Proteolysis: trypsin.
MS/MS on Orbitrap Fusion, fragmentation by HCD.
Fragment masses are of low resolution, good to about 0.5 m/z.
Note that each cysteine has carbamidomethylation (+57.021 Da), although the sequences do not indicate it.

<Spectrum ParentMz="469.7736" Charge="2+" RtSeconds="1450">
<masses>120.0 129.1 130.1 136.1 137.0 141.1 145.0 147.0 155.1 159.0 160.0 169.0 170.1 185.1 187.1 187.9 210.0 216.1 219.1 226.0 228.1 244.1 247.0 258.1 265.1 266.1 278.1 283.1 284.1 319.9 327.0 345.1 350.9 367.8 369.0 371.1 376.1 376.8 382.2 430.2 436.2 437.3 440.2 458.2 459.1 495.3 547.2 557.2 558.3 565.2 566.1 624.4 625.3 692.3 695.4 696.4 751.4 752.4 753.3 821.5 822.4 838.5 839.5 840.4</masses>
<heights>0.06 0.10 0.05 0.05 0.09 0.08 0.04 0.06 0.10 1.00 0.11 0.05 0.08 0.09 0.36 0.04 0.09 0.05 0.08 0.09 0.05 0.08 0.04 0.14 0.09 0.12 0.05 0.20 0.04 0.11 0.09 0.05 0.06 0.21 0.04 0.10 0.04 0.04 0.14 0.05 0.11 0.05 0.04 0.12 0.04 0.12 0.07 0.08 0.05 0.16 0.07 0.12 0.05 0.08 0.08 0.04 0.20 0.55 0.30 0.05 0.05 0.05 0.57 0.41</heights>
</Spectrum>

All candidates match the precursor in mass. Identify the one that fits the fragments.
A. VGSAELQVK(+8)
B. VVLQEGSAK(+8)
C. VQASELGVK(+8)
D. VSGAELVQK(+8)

D; VSGAELVQK(+8). Totals of matched b and y ions: 8 for A, 6 for B, 3 for C and 12 for D.

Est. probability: 99%
Annotation:
a2: 159.0
y8: 839.5
y7: 752.4
b2: 187.1
y7 iso1: 753.3
y7-H2O²⁺: 367.8
y2: 283.1
y3: 382.2
y2-NH3: 266.1
y4: 495.3
y5: 624.4
y1: 155.1
y2-H2O: 265.1
y1-H2O: 137.0
b3-H2O: 226.0
b2-NH3: 170.1
b6: 557.2
b3: 244.1
y6: 695.4
a3: 216.1
y5 iso1: 625.3
y8-H2O: 821.5
b2-H2O: 169.0
y7²⁺: 376.8
y6 iso1: 696.4